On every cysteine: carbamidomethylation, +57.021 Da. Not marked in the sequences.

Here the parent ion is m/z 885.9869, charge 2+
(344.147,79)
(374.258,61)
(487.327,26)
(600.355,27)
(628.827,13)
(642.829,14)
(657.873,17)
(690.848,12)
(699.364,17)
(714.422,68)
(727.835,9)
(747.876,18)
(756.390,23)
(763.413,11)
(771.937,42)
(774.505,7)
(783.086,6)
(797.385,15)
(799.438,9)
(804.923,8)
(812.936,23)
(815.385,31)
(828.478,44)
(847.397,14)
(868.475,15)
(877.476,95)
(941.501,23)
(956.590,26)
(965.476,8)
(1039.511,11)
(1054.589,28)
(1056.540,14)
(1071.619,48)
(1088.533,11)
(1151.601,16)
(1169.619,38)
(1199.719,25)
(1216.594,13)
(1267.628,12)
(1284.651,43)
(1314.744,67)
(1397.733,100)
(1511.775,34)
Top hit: DLDLDKDKNNLINLK, probability 0.99
Mods: none; Theoretical neutral mass: 1769.9523 Da; Mass error: +3.9 ppm; Bond coverage: 10 of 14
Interpreted peaks: 487.327 = y4 | 956.590 = y8 | 1071.619 = y9 | 1199.719 = y10 | 600.355 = y10^2 | 1314.744 = y11 | 657.873 = y11^2 | 714.422 = y12^2 | 771.937 = y13^2 | 344.147 = b3 | 815.385 = b7 | 1284.651 = b11 | 642.829 = b11^2 | 1397.733 = b12 | 699.364 = b12^2 | 1511.775 = b13 | 756.390 = b13^2 | 812.936 = b14^2 | 1054.589 = y9-17 | 763.413 = y13-17^2 | 1039.511 = b9-18 | 1267.628 = b11-17 | 690.848 = b12-17^2 | 747.876 = b13-17^2 | 877.476 = parent-17^2

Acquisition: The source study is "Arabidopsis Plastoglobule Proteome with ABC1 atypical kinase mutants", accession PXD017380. The sample was sourced from Arabidopsis thaliana. Experimental condition: strain: Col-0; time: 2.5 weeks growth; medium: soil, 16 hour photoperiod. The enzyme used for digestion was trypsin. The instrument used was Q Exactive.